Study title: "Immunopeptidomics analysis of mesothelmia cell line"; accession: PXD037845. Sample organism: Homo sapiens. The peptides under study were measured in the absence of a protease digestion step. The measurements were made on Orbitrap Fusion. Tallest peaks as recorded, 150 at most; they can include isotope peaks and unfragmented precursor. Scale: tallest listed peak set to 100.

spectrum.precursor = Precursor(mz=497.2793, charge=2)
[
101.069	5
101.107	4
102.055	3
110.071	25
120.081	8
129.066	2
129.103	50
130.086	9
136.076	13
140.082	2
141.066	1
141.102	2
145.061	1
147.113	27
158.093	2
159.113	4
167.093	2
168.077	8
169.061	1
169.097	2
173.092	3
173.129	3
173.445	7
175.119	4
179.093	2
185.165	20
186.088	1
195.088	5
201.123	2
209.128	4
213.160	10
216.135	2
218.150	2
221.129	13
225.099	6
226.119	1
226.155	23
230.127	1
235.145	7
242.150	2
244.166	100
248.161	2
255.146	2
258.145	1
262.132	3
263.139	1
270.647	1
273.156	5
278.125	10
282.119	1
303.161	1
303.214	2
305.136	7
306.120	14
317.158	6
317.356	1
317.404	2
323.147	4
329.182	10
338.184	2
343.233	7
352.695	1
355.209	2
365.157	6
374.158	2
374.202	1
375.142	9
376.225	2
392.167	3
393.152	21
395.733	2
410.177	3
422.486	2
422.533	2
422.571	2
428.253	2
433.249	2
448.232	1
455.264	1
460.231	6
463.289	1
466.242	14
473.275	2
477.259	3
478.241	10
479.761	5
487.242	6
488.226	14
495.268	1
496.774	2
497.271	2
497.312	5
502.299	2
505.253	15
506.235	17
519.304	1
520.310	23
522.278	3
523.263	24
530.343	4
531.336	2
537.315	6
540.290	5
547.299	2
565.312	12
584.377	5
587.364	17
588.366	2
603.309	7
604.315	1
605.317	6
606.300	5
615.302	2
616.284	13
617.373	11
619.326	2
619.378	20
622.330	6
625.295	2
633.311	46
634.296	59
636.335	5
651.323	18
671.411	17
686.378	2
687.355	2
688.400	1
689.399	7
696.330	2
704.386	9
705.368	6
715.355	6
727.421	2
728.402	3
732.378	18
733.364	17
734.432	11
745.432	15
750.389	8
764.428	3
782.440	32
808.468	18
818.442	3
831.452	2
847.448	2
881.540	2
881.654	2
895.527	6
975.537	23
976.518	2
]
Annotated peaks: y1 (147.113), y2 (244.166), y3 (343.233), y5 (584.377), y6 (671.411), y7 (808.468), y8^2 (433.249), b2 (186.088), b3 (323.147), b4 (410.177), b5 (523.263), b5^2 (262.132), b6 (651.323), b7 (750.389), b8 (847.448), y1-H2O (129.103), y1-NH3 (130.086), y2-H2O (226.155), y7-H2O^2 (395.733), b2-H2O (168.077), b2-NH3 (169.061), b3-H2O (305.136), b3-NH3 (306.120), b4-H2O (392.167), b4-NH3 (393.152), b5-H2O (505.253), b5-NH3 (506.235), b6-H2O (633.311), b6-NH3 (634.296), b6-H2O^2 (317.158), b7-H2O (732.378), b7-NH3 (733.364), a2 (158.093), a5 (495.268), int. GH-CO (167.093), int. SL-CO (173.129), int. GH (195.088), int. SL (201.123), int. HS (225.099), int. LQ (242.150), int. GHS (282.119), int. SLQ (329.182), int. HSL (338.184), int. SLQV (428.253), int. HSLQ (466.242), imm K (101.107), imm H (110.071)
First choice: QGHSLQVPK
Match confidence: confident
Runners-up: none in contention
Modifications: none | Calculated monoisotopic mass: 992.5403 Da | Error: +3.7 ppm | Explained intensity: 54% | Cleavages seen: 8 of 8 | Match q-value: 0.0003 | From protein: tRNA 2'-phosphotransferase 1 (TRPT1, Q86TN4) | Location: 104-112 | Organism: Homo sapiens | Measured neutral mass: 992.544 Da